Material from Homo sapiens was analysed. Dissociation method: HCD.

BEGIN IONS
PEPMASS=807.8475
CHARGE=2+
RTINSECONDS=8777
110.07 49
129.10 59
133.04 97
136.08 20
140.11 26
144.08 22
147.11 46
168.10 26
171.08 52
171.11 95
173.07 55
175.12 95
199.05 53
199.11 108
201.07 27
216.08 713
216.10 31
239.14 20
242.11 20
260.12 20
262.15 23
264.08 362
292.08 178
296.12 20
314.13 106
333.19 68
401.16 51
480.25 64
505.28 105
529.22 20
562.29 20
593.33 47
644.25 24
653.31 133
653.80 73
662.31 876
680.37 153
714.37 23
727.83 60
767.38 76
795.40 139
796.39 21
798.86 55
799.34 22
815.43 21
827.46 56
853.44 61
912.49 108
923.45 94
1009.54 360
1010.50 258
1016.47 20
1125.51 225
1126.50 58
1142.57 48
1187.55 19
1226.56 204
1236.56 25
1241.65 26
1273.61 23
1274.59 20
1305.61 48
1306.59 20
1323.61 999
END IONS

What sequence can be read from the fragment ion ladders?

With a charge of 2+, the precursor at m/z 807.8475 amounts to 1613.680 Da as a neutral molecule.

For the y series, read from the C-terminus and start from water plus a proton (19.018):
y1 175.12: +156.10 = R
y2 262.15: +87.03 = S
y3 333.19: +71.04 = A
y4 480.25: +147.06 = F
y5 593.33: +113.08 = L/I
y6 680.37: +87.04 = S
y7 795.40: +115.03 = D
y8 923.45: +128.05 = Q
y9 1010.50: +87.05 = S
y10 1125.51: +115.01 = D
y11 1226.56: +101.05 = T
y12 1323.61: +97.05 = P
Subtracting the last y ion from MH+: 291.08 = maybe C(+57.02) + M; order not shown

These singly charged ions give only part of the sequence: <gap 291.08>PTDSQDSLFASR. Leu and Ile weigh the same, so both are written L.

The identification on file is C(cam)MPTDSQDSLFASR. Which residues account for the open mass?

291.08 = C(cam)M (calculated 291.071)
The peptide's calculated mass is 1613.681 Da.

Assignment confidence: 99%
Ion assignments: 133.04 [a1], 171.11 [int PT-CO], 175.12 [y1], 199.11 [int PT], 216.10 [int SQ], 262.15 [y2], 264.08 [a2], 292.08 [b2], 296.12 [int PTD-H2O], 314.13 [int PTD], 333.19 [y3], 401.16 [int PTDS], 480.25 [y4], 529.22 [int PTDSQ], 593.33 [y5], 644.25 [int PTDSQD], 653.31 [y12-H2O++], 653.80 [y12-NH3++], 662.31 [y12++], 680.37 [y6], 727.83 [y13++], 795.40 [y7], 799.34 [precursor-NH3++], 923.45 [y8], 1010.50 [y9], 1125.51 [y10], 1226.56 [y11], 1305.61 [y12-H2O], 1306.59 [y12-NH3], 1323.61 [y12]